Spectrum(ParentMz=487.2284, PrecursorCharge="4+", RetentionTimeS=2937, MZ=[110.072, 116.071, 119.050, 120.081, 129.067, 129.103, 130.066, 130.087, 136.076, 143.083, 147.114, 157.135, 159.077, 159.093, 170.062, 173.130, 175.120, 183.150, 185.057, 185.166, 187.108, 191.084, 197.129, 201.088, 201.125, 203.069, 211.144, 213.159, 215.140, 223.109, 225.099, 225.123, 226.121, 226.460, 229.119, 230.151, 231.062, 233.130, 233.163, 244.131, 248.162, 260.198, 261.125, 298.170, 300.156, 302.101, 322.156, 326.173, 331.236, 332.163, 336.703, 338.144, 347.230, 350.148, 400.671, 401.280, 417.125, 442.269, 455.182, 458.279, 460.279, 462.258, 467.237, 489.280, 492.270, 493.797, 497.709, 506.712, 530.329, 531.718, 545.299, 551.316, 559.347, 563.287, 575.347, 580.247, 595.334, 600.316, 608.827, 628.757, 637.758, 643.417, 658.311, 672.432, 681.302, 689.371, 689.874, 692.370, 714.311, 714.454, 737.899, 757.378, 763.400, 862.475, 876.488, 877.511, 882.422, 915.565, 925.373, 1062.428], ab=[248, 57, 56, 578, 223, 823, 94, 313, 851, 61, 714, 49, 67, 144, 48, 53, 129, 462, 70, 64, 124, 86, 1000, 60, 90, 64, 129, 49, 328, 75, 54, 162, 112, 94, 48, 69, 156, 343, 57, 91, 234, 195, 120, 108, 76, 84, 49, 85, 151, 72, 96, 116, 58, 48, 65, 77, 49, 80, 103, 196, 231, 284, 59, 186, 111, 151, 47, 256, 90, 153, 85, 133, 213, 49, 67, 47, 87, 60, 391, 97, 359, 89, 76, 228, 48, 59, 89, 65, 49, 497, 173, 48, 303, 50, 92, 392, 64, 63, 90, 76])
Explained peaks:
  147.114 y1+
  248.162 y2+
  347.230 y3+
  462.258 y4+
  575.347 y5+
  336.703 y6++
  350.148 b3+
  506.712 b8++
  338.144 b8+++
  580.247 b9++
  637.758 b10++
  129.103 y1-H2O+
  130.087 y1-NH3+
  230.151 y2-H2O+
  116.071 y2-NH3++
  497.709 b8-H2O++
  628.757 b10-H2O++
  322.156 a3+
  326.173 int(DPL)
  110.072 Imm-H
  120.081 Imm-F
First choice: PDHEDRFDFDPLDVTK [99%]
Modifications: none; Bond coverage: 9 of 15; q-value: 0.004; Neutral mass: 1944.884 Da; Termini: one end was not made by the enzyme; Stretches of unproven order: P1-H3, E4-D8

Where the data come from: Protease for the digest: trypsin. Precursors were fragmented using HCD.